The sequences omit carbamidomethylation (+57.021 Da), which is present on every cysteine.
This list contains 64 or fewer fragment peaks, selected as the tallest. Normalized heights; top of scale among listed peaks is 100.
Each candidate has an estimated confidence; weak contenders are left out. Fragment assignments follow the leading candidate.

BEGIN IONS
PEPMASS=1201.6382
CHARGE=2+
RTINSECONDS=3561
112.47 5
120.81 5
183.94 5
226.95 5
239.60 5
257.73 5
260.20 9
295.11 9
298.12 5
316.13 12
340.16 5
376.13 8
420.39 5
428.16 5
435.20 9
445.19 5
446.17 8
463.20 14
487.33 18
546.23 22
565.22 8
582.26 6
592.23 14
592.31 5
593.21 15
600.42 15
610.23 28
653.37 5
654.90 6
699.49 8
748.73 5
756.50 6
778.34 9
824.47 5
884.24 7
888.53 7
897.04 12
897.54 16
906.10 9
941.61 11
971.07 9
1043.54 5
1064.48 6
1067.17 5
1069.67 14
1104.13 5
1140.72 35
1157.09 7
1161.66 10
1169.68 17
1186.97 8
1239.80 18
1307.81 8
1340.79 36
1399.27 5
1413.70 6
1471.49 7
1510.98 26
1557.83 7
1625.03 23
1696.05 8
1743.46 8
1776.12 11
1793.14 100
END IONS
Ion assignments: 260.20 -> y2 +IK, 487.33 -> y4 +NL, 600.42 -> y5 +L, 699.49 -> y6 +V, 1340.79 -> y12, 316.13 -> b4, 463.20 -> b5 +F, 610.23 -> b6 +M(+15.99), 778.34 -> b8 +PA, 298.12 -> b4-H2O, 445.19 -> b5-H2O, 446.17 -> b5-NH3, 546.23 -> b6-CH4SO, 592.23 -> b6-H2O, 593.21 -> b6-NH3, 435.20 -> a5, 340.16 -> internal PANG
First choice: GGNSFM(+15.99)PANGLTVAQNQVLNLIK
How sure: good, 90%
Modifications: oxidation on M6 | Chemical formula: C104H172N30O33S | Calculated monoisotopic mass: 2401.2424 Da | Error: +8.1 ppm | Protein: Replication protein A 32 kDa subunit (RPA2, P15927) | Protein positions: 195-217 | Taxon: Homo sapiens

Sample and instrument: The sample derives from Homo sapiens. The method of fragmentation was HCD.